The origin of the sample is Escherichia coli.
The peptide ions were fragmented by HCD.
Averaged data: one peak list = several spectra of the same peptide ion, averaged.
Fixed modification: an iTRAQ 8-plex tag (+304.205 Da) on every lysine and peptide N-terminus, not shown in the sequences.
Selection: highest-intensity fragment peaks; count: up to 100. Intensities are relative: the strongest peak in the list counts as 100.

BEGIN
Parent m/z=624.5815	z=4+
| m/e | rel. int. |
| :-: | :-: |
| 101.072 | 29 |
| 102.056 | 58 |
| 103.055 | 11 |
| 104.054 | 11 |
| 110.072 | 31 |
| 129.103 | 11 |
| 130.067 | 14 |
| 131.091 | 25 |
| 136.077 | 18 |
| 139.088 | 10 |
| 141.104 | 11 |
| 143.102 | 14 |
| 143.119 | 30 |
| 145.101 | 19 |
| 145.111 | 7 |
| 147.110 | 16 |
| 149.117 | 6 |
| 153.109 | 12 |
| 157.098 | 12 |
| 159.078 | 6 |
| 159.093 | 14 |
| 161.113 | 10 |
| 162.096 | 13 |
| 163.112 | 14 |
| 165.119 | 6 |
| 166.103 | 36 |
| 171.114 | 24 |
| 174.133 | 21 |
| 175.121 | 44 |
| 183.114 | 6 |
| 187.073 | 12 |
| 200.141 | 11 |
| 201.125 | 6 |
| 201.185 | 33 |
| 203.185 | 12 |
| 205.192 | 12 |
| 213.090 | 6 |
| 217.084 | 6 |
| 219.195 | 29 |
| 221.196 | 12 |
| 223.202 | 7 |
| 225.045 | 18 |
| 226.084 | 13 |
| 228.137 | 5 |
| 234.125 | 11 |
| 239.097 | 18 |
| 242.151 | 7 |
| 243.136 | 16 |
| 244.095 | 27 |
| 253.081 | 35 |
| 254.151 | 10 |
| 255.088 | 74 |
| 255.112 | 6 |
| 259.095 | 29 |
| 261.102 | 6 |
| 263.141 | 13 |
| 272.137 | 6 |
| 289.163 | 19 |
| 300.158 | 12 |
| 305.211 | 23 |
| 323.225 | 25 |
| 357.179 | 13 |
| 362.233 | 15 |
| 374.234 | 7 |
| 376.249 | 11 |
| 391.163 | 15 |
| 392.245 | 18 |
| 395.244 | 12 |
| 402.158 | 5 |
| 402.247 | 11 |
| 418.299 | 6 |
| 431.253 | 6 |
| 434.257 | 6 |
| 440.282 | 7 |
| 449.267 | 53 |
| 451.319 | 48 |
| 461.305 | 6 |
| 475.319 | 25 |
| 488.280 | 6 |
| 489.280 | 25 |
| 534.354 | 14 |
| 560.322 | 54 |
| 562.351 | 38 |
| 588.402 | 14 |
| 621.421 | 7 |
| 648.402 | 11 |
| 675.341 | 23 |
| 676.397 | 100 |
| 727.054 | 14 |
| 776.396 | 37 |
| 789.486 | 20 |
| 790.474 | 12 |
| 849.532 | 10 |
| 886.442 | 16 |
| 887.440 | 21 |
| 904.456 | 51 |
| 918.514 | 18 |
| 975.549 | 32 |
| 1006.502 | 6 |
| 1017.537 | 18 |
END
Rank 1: SGLNLEGLENFIQTDASINR 0.99
Modifications: only the fixed ones | Molecular formula: C100[13C]7H175N30[15N]O37 | Matched intensity: 42% | Protein: Periplasmic pH-dependent serine endoprotease DegQ (degQ, P39099)
What each peak is:
676.397	b4
102.056	immonium E
560.322	y5
449.267	b2
904.456	y8
175.121	y1
562.351	b3
776.396	y7
975.549	b7
101.072	immonium Q
489.280	y4
305.211	whole tag
675.341	y6
887.440	y8-NH3
789.486	b5
289.163	y2
392.245	b1
1017.537	y9
918.514	b6
886.442	y8-H2O
391.163	internal-ENF
534.354	a3
357.179	internal-NLE
300.158	internal-LEG
648.402	a4
402.247	y3
272.137	y2-NH3
431.253	b2-H2O